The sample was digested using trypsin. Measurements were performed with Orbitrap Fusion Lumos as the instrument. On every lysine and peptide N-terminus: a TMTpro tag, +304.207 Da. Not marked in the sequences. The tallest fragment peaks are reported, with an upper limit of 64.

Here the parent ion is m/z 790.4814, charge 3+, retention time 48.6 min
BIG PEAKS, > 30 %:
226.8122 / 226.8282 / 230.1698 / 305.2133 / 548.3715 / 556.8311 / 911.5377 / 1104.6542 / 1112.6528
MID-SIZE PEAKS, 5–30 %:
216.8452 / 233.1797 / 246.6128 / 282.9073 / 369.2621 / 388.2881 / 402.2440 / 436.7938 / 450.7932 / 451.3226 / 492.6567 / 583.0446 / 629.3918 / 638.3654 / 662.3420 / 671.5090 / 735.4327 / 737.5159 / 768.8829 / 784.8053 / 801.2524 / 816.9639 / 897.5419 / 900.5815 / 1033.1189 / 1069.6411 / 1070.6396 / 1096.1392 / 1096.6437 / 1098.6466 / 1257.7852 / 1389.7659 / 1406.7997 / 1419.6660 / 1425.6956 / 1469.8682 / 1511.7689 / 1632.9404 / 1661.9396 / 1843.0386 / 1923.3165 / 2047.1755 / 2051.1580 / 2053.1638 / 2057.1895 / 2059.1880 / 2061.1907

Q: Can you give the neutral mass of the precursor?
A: Applying (m/z − 1.00728) × 3 yields 2368.422 Da.

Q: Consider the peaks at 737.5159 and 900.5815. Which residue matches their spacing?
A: The spacing of 163.0656 matches tyrosine (Y), whose residue mass is 163.0633.

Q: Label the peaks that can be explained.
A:
451.3226 y1 +K
548.3715 y2 +P
1257.7852 y5 +YNK
629.3918 y5(2+)
1469.8682 y7 +PD
735.4327 y7(2+)
1632.9404 y8 +Y
816.9639 y8(2+)
737.5159 b1 +K
369.2621 b1(2+)
900.5815 b2 +Y
450.7932 b2(2+)
1112.6528 b4 +PD
556.8311 b4(2+)
638.3654 b5(2+) +Y
1389.7659 b6 +N
911.5377 b7(2+) +K
784.8053 prec-NH3(3+)
305.2133 intact tag

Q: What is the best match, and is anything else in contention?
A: KYPDYNKPK (99%)

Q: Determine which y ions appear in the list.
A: y1, y2, y5, y7 and y8.

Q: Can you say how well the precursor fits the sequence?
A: The error is -1.6 ppm relative to the theoretical m/z of 790.4826.

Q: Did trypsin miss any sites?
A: 1, located after K1.